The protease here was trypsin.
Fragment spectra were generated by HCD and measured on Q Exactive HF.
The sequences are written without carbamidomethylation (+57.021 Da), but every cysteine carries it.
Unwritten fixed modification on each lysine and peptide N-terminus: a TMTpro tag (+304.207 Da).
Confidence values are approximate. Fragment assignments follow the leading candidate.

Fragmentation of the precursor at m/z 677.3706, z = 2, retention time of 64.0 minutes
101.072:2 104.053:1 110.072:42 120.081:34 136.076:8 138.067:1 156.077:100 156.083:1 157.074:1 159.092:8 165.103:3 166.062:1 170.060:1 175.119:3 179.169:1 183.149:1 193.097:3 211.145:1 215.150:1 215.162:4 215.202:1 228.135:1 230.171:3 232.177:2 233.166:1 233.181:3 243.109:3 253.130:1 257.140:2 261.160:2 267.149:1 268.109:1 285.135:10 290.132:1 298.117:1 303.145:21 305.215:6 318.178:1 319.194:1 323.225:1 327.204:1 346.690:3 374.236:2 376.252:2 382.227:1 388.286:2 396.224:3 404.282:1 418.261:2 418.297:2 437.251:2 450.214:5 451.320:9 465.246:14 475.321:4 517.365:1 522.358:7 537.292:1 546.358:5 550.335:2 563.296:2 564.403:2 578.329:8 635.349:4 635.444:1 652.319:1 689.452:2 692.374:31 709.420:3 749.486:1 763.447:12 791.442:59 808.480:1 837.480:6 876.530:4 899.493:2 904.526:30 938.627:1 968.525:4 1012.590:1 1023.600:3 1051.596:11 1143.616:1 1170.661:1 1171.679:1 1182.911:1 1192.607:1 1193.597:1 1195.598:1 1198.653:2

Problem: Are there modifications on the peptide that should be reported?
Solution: No modifications to list.

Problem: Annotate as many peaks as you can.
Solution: 156.08 -> y1 +H, 303.15 -> y2 +F, 450.21 -> y3 +F, 563.30 -> y4 +I, 465.25 -> b1 +C, 578.33 -> b2 +I, 635.35 -> b3 +G, 692.37 -> b4 +G, 791.44 -> b5 +V, 904.53 -> b6 +I, 1051.60 -> b7 +F, 1198.65 -> b8 +F, 138.07 -> y1-H2O, 285.14 -> y2-H2O, 437.25 -> a1, 550.34 -> a2, 763.45 -> a5, 876.53 -> a6, 1023.60 -> a7, 1170.66 -> a8, 228.14 -> internal IGG, 233.17 -> internal IF-CO, 261.16 -> internal IF, 327.20 -> internal IGGV, 110.07 -> immonium H, 120.08 -> immonium F, 305.22 -> intact tag

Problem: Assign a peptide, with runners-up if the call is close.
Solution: {"CIGGVIFFH": "99%"}

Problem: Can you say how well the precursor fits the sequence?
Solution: The deviation from the calculated m/z of 677.3691 is +2.3 ppm.

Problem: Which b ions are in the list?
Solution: b1, b2, b3, b4, b5, b6, b7 and b8.